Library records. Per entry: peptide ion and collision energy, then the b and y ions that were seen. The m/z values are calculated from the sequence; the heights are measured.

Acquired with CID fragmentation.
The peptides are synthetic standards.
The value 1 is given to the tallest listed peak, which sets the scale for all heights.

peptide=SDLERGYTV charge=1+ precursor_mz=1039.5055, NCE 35
BEGIN PEAKS
	316.150, 0.002 "b3"
	382.197, 0.012 "y3"
	439.219, 0.004 "y4"
	445.193, 0.008 "b4"
	595.320, 0.102 "y5"
	601.294, 0.075 "b5"
	658.315, 0.013 "b6"
	724.362, 0.011 "y6"
	821.379, 0.029 "b7"
	837.446, 1.000 "y7"
	922.427, 0.041 "b8"
	952.473, 0.006 "y8"
END PEAKS

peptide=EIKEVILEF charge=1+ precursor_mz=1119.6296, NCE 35
BEGIN PEAKS
	371.229, 0.035 "b3"
	408.213, 0.006 "y3"
	500.271, 0.085 "b4"
	521.297, 0.007 "y4"
	599.340, 0.179 "b5"
	620.365, 0.010 "y5"
	712.424, 0.737 "b6"
	749.408, 0.020 "y6"
	825.508, 0.449 "b7"
	877.503, 0.129 "y7"
	954.551, 1.000 "b8"
	990.587, 0.075 "y8"
END PEAKS

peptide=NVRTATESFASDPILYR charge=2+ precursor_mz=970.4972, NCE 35
BEGIN PEAKS
	338.182, 0.004 "y2"
	370.220, 0.004 "b3"
	430.217, 0.001 "b8^2+"
	451.266, 0.011 "y3"
	471.267, 0.001 "b4"
	539.270, 0.006 "b10^2+"
	541.287, 0.003 "y9^2+"
	542.305, 0.006 "b5"
	564.350, 0.004 "y4"
	584.803, 0.002 "y10^2+"
	640.299, 0.002 "b12^2+"
	643.352, 0.021 "b6"
	649.325, 0.003 "y11^2+"
	661.403, 0.861 "y5"
	699.849, 0.006 "y12^2+"
	735.367, 0.002 "y13^2+"
	745.368, 0.006 "b14^2+"
	772.395, 0.034 "b7"
	776.430, 0.010 "y6"
	785.891, 0.009 "y14^2+"
	801.910, 0.003 "b15^2+"
	859.427, 0.014 "b8"
	863.462, 0.022 "y7"
	863.942, 0.017 "y15^2+"
	883.441, 0.006 "b16^2+"
	913.476, 0.010 "y16^2+"
	934.499, 0.030 "y8"
	1006.495, 0.011 "b9"
	1077.532, 0.011 "b10"
	1081.568, 0.005 "y9"
	1164.564, 0.012 "b11"
	1168.600, 0.045 "y10"
	1279.591, 1.000 "b12"
	1297.642, 0.011 "y11"
	1398.690, 0.013 "y12"
	1469.727, 0.009 "y13"
	1489.728, 0.018 "b14"
	1570.775, 0.020 "y14"
	1602.812, 0.009 "b15"
	1765.875, 0.009 "b16"
END PEAKS

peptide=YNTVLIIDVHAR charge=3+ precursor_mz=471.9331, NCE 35
BEGIN PEAKS
	175.119, 0.032 "y1"
	192.111, 0.022 "y3^2+"
	241.645, 0.166 "y4^2+"
	246.156, 0.045 "y2"
	278.114, 0.258 "b2"
	299.159, 0.035 "y5^2+"
	355.701, 0.185 "y6^2+"
	379.161, 0.056 "b3"
	383.215, 0.078 "y3"
	412.243, 0.153 "y7^2+"
	468.785, 0.033 "y8^2+"
	478.230, 0.011 "b4"
	482.283, 0.042 "y4"
	518.319, 0.207 "y9^2+"
	568.843, 1.000 "y10^2+"
	584.822, 0.024 "b10^2+"
	591.314, 0.021 "b5"
	597.310, 0.135 "y5"
	620.340, 0.056 "b11^2+"
	704.398, 0.019 "b6"
	710.394, 0.192 "y6"
	817.482, 0.003 "b7"
	823.478, 0.035 "y7"
	932.509, 0.009 "b8"
	936.562, 0.022 "y8"
	1031.577, 0.001 "b9"
	1035.631, 0.003 "y9"
END PEAKS

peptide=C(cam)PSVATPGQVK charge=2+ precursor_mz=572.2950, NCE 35
BEGIN PEAKS
	246.181, 0.037 "y2"
	258.091, 0.114 "b2"
	315.184, 0.020 "y6^2+"
	345.123, 0.084 "b3"
	374.240, 0.008 "y3"
	400.237, 0.022 "y8^2+"
	431.261, 0.042 "y4"
	443.753, 0.041 "y9^2+"
	444.191, 0.136 "b4"
	492.280, 0.108 "y10^2+"
	515.228, 0.196 "b5"
	528.314, 0.492 "y5"
	616.276, 0.102 "b6"
	629.362, 0.381 "y6"
	700.399, 1.000 "y7"
	713.329, 0.011 "b7"
	770.350, 0.014 "b8"
	799.467, 0.147 "y8"
	886.499, 0.311 "y9"
	898.409, 0.035 "b9"
	983.552, 0.010 "y10"
	997.477, 0.078 "b10"
END PEAKS

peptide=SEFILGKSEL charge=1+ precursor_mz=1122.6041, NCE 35
BEGIN PEAKS
	348.177, 0.013 "y3"
	364.150, 0.241 "b3"
	476.271, 0.187 "y4"
	477.234, 0.369 "b4"
	533.293, 0.566 "y5"
	590.318, 0.340 "b5"
	646.377, 0.451 "y6"
	647.340, 0.250 "b6"
	759.461, 0.140 "y7"
	775.435, 0.345 "b7"
	862.467, 0.895 "b8"
	906.529, 0.335 "y8"
	991.509, 1.000 "b9"
	1035.572, 0.006 "y9"
END PEAKS

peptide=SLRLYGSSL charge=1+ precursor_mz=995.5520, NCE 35
BEGIN PEAKS
	357.224, 0.040 "b3"
	470.309, 0.008 "b4"
	526.251, 0.019 "y5"
	633.372, 0.033 "b5"
	639.335, 0.026 "y6"
	690.393, 0.035 "b6"
	777.425, 0.028 "b7"
	795.436, 0.077 "y7"
	864.457, 1.000 "b8"
	908.520, 0.005 "y8"
END PEAKS